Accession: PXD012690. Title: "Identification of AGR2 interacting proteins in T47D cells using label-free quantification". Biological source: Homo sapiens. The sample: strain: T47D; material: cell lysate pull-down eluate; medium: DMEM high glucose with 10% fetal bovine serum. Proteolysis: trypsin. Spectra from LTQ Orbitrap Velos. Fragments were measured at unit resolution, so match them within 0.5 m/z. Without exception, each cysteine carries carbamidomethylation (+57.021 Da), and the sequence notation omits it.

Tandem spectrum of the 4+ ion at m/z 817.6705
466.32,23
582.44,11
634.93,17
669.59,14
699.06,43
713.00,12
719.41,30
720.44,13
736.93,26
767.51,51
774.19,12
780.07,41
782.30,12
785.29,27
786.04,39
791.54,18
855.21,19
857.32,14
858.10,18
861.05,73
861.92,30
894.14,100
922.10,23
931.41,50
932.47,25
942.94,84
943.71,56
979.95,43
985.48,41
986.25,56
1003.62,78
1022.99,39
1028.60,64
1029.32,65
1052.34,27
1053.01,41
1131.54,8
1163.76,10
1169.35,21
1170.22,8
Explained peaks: no ion series assigned
Assignment: no peptide assigned